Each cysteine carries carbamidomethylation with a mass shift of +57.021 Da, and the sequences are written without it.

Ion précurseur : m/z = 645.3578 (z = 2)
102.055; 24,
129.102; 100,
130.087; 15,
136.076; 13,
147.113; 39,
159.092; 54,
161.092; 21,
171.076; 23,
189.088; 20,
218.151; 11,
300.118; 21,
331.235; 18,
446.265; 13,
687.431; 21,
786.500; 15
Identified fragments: y1 +K (147.113) | y2 +A (218.151) | y3 +L (331.235) | y4 +D (446.265) | y6 +LK (687.431) | y7 +V (786.500) | b2 +TS (189.088) | y1-H2O (129.102) | y1-NH3 (130.087) | b2-H2O (171.076) | b3-H2O (300.118) | a2 (161.092) | Imm-E (102.055) | Imm-W (159.092)
Plausible peptides: {"TSEWVLKDLAK": "very high"}
Modifications: none
Monoisotopic mass: 1288.7027 Da
Mass error: -1.3 ppm
Matched intensity: 97%
Cleavages seen: 7 of 10
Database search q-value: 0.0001
Observed mass: 1288.701 Da
Stretches of unproven order: T1-S2, E3-W4, L6-K7

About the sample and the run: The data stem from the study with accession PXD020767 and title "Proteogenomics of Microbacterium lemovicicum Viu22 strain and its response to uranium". The sample originates from Microbacterium sp. LEw-1055. The sample: strain: Viu22. Digested with trypsin. The peptides were measured on Q Exactive HF.